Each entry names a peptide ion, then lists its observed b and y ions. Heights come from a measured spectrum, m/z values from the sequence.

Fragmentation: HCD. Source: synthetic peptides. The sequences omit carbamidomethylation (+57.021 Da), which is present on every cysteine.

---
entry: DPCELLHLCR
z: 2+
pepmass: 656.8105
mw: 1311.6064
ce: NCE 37
data:
  - mz: 175.12
    intensity: 28
    ion: "y_1"
  - mz: 213.09
    intensity: 15
    ion: "b_2"
  - mz: 335.15
    intensity: 31
    ion: "y_2"
  - mz: 349.69
    intensity: 3
    ion: "y_5++"
  - mz: 373.12
    intensity: 26
    ion: "b_3"
  - mz: 448.23
    intensity: 44
    ion: "y_3"
  - mz: 502.16
    intensity: 25
    ion: "b_4"
  - mz: 550.77
    intensity: 10
    ion: "y_8++"
  - mz: 585.29
    intensity: 100
    ion: "y_4"
  - mz: 599.30
    intensity: 16
    ion: "y_9++"
  - mz: 615.24
    intensity: 13
    ion: "b_5"
  - mz: 698.38
    intensity: 84
    ion: "y_5"
  - mz: 728.33
    intensity: 5
    ion: "b_6"
  - mz: 811.46
    intensity: 67
    ion: "y_6"
  - mz: 940.50
    intensity: 64
    ion: "y_7"
  - mz: 1100.53
    intensity: 56
    ion: "y_8"

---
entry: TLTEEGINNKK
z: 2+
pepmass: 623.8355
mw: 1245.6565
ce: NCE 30
data:
  - mz: 147.11
    intensity: 7
    ion: "y_1"
  - mz: 215.14
    intensity: 48
    ion: "b_2"
  - mz: 275.21
    intensity: 4
    ion: "y_2"
  - mz: 316.19
    intensity: 13
    ion: "b_3"
  - mz: 389.25
    intensity: 5
    ion: "y_3"
  - mz: 401.72
    intensity: 2
    ion: "y_7++"
  - mz: 445.23
    intensity: 4
    ion: "b_4"
  - mz: 466.25
    intensity: 4
    ion: "y_8++"
  - mz: 503.29
    intensity: 12
    ion: "y_4"
  - mz: 516.77
    intensity: 67
    ion: "y_9++"
  - mz: 573.31
    intensity: 13
    ion: "y_10++"
  - mz: 574.27
    intensity: 2
    ion: "b_5"
  - mz: 616.38
    intensity: 5
    ion: "y_5"
  - mz: 631.29
    intensity: 1
    ion: "b_6"
  - mz: 673.40
    intensity: 37
    ion: "y_6"
  - mz: 802.44
    intensity: 39
    ion: "y_7"
  - mz: 931.48
    intensity: 30
    ion: "y_8"
  - mz: 1032.53
    intensity: 100
    ion: "y_9"

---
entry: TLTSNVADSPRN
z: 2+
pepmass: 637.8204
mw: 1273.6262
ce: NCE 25
data:
  - mz: 133.06
    intensity: 3
    ion: "y_1"
  - mz: 215.14
    intensity: 36
    ion: "b_2"
  - mz: 316.19
    intensity: 13
    ion: "b_3"
  - mz: 386.21
    intensity: 16
    ion: "y_3"
  - mz: 403.22
    intensity: 3
    ion: "b_4"
  - mz: 436.71
    intensity: 2
    ion: "y_8++"
  - mz: 473.25
    intensity: 24
    ion: "y_4"
  - mz: 480.23
    intensity: 1
    ion: "y_9++"
  - mz: 517.26
    intensity: 5
    ion: "b_5"
  - mz: 530.75
    intensity: 24
    ion: "y_10++"
  - mz: 571.79
    intensity: 3
    ion: "b_11++"
  - mz: 587.30
    intensity: 4
    ion: "y_11++"
  - mz: 588.27
    intensity: 28
    ion: "y_5"
  - mz: 616.33
    intensity: 19
    ion: "b_6"
  - mz: 659.31
    intensity: 100
    ion: "y_6"
  - mz: 687.37
    intensity: 3
    ion: "b_7"
  - mz: 758.38
    intensity: 25
    ion: "y_7"
  - mz: 802.39
    intensity: 5
    ion: "b_8"
  - mz: 872.42
    intensity: 23
    ion: "y_8"
  - mz: 889.43
    intensity: 4
    ion: "b_9"
  - mz: 959.45
    intensity: 37
    ion: "y_9"
  - mz: 1060.50
    intensity: 70
    ion: "y_10"

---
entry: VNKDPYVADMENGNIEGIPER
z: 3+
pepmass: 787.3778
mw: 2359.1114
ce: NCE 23
data:
  - mz: 401.21
    intensity: 100
    ion: "y_3"
  - mz: 457.24
    intensity: 9
    ion: "b_4"
  - mz: 501.75
    intensity: 9
    ion: "b_9++"
  - mz: 571.32
    intensity: 31
    ion: "y_5"
  - mz: 631.79
    intensity: 3
    ion: "b_11++"
  - mz: 679.82
    intensity: 6
    ion: "y_12++"
  - mz: 700.36
    intensity: 43
    ion: "y_6"
  - mz: 717.36
    intensity: 14
    ion: "b_6"
  - mz: 772.85
    intensity: 3
    ion: "y_14++"
  - mz: 774.34
    intensity: 9
    ion: "b_14++"
  - mz: 813.45
    intensity: 14
    ion: "y_7"
  - mz: 816.43
    intensity: 17
    ion: "b_7"
  - mz: 822.39
    intensity: 9
    ion: "y_15++"
  - mz: 830.89
    intensity: 9
    ion: "b_15++"
  - mz: 887.46
    intensity: 9
    ion: "b_8"
  - mz: 895.41
    intensity: 9
    ion: "b_16++"
  - mz: 923.92
    intensity: 6
    ion: "b_17++"
  - mz: 927.49
    intensity: 3
    ion: "y_8"
  - mz: 952.45
    intensity: 3
    ion: "y_17++"
  - mz: 980.46
    intensity: 17
    ion: "b_18++"
  - mz: 984.51
    intensity: 11
    ion: "y_9"
  - mz: 1002.49
    intensity: 9
    ion: "b_9"
  - mz: 1074.01
    intensity: 3
    ion: "y_19++"
  - mz: 1098.55
    intensity: 11
    ion: "y_10"
  - mz: 1227.60
    intensity: 3
    ion: "y_11"